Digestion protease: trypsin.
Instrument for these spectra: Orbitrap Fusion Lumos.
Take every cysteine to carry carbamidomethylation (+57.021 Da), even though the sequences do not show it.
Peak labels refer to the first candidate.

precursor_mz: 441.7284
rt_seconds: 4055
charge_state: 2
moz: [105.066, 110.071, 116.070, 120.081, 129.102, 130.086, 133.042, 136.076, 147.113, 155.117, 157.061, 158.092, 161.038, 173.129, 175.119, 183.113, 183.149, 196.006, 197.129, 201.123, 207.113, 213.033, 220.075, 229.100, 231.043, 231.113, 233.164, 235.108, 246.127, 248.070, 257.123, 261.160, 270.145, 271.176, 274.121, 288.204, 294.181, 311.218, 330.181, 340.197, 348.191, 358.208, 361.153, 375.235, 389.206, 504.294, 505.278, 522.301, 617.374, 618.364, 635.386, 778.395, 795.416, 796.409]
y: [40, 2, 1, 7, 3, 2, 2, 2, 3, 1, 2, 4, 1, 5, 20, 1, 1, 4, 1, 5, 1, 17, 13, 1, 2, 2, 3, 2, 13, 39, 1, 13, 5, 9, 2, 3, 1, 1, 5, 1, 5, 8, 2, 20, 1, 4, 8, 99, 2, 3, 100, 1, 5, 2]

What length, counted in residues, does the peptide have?
It has 7 residues.

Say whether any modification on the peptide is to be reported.
No, there is none to report.

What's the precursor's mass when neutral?
Computed: 881.442 Da. Method: (m/z − 1.00728) × 2.

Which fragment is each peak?
ion	m/z
y1 +R	175.119
y2 +I	288.204
y3 +S	375.235
y4 +F	522.301
y5 +I	635.386
y6 +C	795.416
b2 +SC	248.070
b3 +I	361.153
y1-NH3	158.092
y2-NH3	271.176
y3-NH3	358.208
y4-H2O	504.294
y4-NH3	505.278
y5-H2O	617.374
y5-NH3	618.364
y6-NH3	778.395
y6-H2O²⁺	389.206
a2	220.075
int SI-CO	173.129
int SI-H2O	183.113
int SI	201.123
int FS-CO	207.113
int IF-CO	233.164
int FS	235.108
int CI-CO	246.127
int IF	261.160
int CI	274.121
int IFS-H2O	330.181
int IFS	348.191
F immonium	120.081
C(cam) immonium	133.042

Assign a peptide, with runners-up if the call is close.
#1 SCIFSIR, probability 0.99

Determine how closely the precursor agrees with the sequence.
The calculated m/z comes out at 441.7287, for an error of -0.8 ppm.

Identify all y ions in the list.
y1, y2, y3, y4, y5 and y6.

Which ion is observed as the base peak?
m/z: 635.386 | Ion: y5 | Description: the last 5 residues (IFSIR), charge 1+

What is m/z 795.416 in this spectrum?
The signal at m/z 795.416 corresponds to y6, namely the last 6 residues (CIFSIR), charge 1+.